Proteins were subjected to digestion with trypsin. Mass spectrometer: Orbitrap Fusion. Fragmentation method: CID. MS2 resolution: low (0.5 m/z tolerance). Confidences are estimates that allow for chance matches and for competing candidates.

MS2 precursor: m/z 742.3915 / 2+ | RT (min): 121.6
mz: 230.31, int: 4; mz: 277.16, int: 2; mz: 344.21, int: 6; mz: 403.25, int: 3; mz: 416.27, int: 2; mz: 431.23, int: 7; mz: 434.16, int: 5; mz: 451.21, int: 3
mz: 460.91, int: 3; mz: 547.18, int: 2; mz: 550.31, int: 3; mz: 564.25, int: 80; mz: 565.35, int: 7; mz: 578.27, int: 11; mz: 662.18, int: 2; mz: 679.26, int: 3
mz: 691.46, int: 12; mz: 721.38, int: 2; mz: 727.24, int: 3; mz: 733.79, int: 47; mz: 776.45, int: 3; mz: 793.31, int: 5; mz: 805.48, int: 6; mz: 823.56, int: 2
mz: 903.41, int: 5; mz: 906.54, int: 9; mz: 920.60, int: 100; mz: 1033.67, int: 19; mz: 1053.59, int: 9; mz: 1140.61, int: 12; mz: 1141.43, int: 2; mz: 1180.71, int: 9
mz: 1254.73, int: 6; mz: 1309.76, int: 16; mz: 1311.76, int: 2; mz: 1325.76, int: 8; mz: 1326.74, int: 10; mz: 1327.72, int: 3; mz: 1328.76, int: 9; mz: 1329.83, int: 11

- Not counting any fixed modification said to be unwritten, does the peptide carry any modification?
  Yes, it has a TMT 6/10/11-plex tag on the N-terminus.

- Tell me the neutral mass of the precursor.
  From (m/z − 1.00728) × 2 we get 1482.768 Da.

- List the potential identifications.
  [TMT6plex]-NSFINDIFER, very strong

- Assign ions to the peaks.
  451.21 [y3], 564.25 [y4], 679.26 [y5], 793.31 [y6], 906.54 [y7], 1053.59 [y8], 1140.61 [y9], 344.21 [b1], 431.23 [b2], 578.27 [b3], 691.46 [b4], 805.48 [b5], 920.60 [b6], 1033.67 [b7], 1180.71 [b8], 1309.76 [b9], 434.16 [y3-NH3], 776.45 [y6-NH3], 903.41 [b6-NH3], 403.25 [a2], 550.31 [a3], 733.79 [parent-H2O(2+)], 565.35 [y4 iso1], 1141.43 [y9 iso1]

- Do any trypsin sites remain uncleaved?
  It has none.

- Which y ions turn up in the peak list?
  y3, y4, y5, y6, y7, y8 and y9.

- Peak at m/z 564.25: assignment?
  At m/z 564.25 the ion is y4, which denotes the last 4 residues (IFER), charge 1+.